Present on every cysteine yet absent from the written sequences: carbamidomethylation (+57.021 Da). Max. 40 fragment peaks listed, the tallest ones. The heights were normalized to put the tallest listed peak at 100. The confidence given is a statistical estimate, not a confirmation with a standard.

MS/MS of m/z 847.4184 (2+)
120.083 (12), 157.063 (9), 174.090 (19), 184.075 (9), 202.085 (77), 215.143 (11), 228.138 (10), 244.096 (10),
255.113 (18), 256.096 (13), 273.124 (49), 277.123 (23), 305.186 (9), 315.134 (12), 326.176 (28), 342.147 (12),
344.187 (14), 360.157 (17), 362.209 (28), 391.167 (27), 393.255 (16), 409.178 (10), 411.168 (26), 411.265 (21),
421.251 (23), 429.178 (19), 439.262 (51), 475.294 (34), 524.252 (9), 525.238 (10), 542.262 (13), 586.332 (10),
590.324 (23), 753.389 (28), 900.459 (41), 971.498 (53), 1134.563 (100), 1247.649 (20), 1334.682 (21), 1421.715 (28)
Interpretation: NSASSIYAFYDLGSAK
How sure: near certain, 99%
Elemental formula: C76H112N18O26
Mass error: +13.4 ppm
Share of listed intensity explained: 67%
Bond coverage: 12 of 15
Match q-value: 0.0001
Taxon: Brochothrix thermosphacta
Order taken from the database: N1-S2, S14-K16
Peak assignments: 305.186 -> y3 | 362.209 -> y4 | 475.294 -> y5 | 590.324 -> y6 | 753.389 -> y7 | 900.459 -> y8 | 971.498 -> y9 | 1134.563 -> y10 | 1247.649 -> y11 | 1334.682 -> y12 | 1421.715 -> y13 | 202.085 -> b2 | 273.124 -> b3 | 360.157 -> b4 | 184.075 -> b2-18 | 255.113 -> b3-18 | 256.096 -> b3-17 | 342.147 -> b4-18 | 429.178 -> b5-18 | 542.262 -> b6-18 | 174.090 -> a2 | 120.083 -> imm(F)

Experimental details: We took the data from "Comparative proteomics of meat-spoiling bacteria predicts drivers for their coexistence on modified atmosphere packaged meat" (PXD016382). Sample conditions: material: bacterial cells; medium: meat simulation medium; time: exponential growth phase. Digestion: trypsin. Instrument: Q Exactive HF-X, HCD.